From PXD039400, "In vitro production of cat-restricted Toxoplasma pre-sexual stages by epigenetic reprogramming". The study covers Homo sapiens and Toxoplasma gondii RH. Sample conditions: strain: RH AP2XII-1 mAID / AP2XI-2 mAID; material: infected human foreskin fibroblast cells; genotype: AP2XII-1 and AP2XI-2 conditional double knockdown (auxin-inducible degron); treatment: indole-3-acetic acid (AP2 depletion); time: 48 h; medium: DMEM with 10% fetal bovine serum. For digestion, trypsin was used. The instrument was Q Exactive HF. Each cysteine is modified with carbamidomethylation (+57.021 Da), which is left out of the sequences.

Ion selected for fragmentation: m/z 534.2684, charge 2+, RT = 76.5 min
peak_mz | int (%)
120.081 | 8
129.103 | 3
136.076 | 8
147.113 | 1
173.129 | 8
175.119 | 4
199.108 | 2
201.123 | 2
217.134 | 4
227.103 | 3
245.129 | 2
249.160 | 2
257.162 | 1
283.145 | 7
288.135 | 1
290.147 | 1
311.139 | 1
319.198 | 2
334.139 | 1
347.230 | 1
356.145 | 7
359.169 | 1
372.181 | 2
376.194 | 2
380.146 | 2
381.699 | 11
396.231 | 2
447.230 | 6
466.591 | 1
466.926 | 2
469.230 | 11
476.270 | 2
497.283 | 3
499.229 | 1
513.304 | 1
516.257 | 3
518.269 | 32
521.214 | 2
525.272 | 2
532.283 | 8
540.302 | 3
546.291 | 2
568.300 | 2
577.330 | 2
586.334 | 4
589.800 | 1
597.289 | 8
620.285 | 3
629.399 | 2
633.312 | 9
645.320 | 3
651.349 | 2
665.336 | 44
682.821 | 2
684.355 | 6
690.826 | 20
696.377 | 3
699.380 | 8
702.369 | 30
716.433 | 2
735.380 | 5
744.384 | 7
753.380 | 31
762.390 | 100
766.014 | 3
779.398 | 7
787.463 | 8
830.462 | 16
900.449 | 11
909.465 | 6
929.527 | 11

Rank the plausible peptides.
GTFPFAANSR
Confidence: 99%

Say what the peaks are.
175.119 (y1); 376.194 (y3); 447.230 (y4); 518.269 (y5); 665.336 (y6); 762.390 (y7); 381.699 (y7 2+); 909.465 (y8); 359.169 (y3-NH3); 744.384 (y7-H2O); 288.135 (b3-H2O); 217.134 (int(FP-CO)); 245.129 (int(FP)); 120.081 (immonium F)

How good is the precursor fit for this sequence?
With a calculated m/z of 534.2671, the error comes to +2.5 ppm.

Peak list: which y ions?
y1, y3, y4, y5, y6, y7 and y8.